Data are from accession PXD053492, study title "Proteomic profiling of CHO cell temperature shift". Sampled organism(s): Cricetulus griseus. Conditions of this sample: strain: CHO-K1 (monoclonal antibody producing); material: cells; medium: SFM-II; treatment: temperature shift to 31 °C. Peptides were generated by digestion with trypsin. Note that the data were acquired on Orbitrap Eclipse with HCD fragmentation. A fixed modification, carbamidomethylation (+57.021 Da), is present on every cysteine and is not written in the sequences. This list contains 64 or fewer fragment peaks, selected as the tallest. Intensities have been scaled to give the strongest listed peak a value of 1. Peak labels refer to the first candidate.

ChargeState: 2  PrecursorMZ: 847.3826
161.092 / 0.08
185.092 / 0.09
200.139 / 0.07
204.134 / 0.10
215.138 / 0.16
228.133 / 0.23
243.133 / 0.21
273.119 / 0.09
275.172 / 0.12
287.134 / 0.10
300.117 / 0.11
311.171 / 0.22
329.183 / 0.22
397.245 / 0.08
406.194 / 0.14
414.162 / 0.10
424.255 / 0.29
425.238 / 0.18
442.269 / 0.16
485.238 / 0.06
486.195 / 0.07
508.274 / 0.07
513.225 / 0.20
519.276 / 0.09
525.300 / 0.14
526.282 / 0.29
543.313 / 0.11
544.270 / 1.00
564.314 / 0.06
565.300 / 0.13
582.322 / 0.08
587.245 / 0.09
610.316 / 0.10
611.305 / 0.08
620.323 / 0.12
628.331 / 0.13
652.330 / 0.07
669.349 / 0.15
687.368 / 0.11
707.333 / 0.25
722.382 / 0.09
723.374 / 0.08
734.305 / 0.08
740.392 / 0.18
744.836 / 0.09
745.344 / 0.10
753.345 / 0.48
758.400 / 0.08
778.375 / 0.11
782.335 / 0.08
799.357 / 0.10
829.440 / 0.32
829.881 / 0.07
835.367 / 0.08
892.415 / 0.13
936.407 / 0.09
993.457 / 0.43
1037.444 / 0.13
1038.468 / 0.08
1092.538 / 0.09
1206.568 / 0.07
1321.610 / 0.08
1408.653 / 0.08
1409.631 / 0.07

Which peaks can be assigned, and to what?
y2 (204.13); y3 (275.17); y6 (544.27); y7 (707.33); y8 (778.38); y9 (892.42); y10 (993.46); y11 (1092.54); y12 (1206.57); y13 (1321.61); y14 (1408.65); y15²⁺ (753.35); y15-NH3²⁺ (744.84); a2 (161.09); internal-TNA (287.13); internal-PSD (300.12); internal-PSDN (414.16); y15-NH3²⁺ isotope (745.34)

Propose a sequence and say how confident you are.
TSPSDNVTNAYPGDAGK
Match confidence: high

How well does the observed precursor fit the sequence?
That is an error of -5.0 ppm, since the calculated m/z is 847.3868.

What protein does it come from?
Rab3 GTPase-activating protein catalytic subunit (Rab3gap1, A0A8C2QMQ4), residues 535 to 551; it is shared, with other genes numbering 1.